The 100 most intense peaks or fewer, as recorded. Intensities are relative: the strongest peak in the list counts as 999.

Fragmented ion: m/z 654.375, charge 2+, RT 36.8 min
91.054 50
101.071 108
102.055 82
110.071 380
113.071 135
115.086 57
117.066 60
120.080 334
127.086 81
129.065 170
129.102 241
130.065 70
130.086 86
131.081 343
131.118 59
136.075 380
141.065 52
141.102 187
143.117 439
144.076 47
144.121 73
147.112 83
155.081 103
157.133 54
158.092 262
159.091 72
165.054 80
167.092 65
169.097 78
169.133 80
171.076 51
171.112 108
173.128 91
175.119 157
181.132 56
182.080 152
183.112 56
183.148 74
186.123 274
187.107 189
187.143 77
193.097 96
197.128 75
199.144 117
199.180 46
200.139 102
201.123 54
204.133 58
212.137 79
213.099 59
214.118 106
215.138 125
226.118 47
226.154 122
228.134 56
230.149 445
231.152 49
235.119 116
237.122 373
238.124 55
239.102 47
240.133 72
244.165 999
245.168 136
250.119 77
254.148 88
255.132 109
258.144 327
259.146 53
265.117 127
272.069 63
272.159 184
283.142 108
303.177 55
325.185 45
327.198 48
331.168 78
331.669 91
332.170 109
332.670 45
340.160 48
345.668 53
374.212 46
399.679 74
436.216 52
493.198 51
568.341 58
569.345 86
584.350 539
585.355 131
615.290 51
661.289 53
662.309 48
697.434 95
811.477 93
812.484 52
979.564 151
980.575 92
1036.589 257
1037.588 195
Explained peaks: y(1) 175.119; y(2) 303.177; y(3) 374.212; y(5) 584.350; y(6) 697.434; y(7) 811.477; y(9) 979.564; y(10) 1036.589; b(2) 272.159; y(1)-NH3 158.092; b(2)-H2O 254.148; a(1) 131.081; a(2) 244.165; int(GPA) 226.118; int(PAN) 283.142; int(NLP) 325.185; int(GPAN) 340.160; imm. Q 101.071; a(2) isotope 245.168; y(5) isotope 585.355; y(7) isotope 812.484; y(9) isotope 980.575; y(10) isotope 1037.588
Top candidate: [Carbamidomethyl]-TLGPANLPLAQR
Probability correct: 50%

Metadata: The protein sample was treated with trypsin for digestion. Method used for fragmentation: HCD.